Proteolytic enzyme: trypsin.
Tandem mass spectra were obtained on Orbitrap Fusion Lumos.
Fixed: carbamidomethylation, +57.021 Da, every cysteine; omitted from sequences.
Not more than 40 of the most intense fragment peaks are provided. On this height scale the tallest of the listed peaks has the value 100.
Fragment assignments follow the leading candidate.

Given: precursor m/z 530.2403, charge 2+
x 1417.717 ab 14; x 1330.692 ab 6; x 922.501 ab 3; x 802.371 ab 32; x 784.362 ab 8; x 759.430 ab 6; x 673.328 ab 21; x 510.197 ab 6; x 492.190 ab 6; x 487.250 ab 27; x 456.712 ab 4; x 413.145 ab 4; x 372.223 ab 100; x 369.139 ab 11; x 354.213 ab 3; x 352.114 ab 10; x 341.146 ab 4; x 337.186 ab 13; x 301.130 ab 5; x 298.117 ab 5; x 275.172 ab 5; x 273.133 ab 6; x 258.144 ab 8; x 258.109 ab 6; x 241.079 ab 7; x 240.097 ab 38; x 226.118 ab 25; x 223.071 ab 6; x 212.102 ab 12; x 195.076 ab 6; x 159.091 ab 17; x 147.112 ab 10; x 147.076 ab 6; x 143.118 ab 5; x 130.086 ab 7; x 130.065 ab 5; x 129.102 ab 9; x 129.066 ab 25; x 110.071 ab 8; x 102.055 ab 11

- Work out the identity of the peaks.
  147.11 → y1+ +K
275.17 → y2+ +Q
372.22 → y3+ +P
487.25 → y4+ +D
673.33 → y5+ +W
802.37 → y6+ +E
258.11 → b2+ +EQ
129.10 → y1-H2O+
130.09 → y1-NH3+
258.14 → y2-NH3+
354.21 → y3-H2O+
784.36 → y6-H2O+
456.71 → y7-H2O++
240.10 → b2-H2O+
241.08 → b2-NH3+
369.14 → b3-H2O+
102.06 → a1+
226.12 → internal PQ
341.15 → internal DPQ
159.09 → immonium W

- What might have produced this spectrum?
  #1 EQEWDPQK 99%

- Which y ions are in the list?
  y1, y2, y3, y4, y5 and y6.

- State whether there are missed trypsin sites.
  Zero missed sites.

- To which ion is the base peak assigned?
  m/z 372.223 is assigned as y3+, that is, the last 3 residues (PQK), charge 1+.

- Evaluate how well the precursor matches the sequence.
  Theory gives m/z 530.2407; the error is then -0.8 ppm.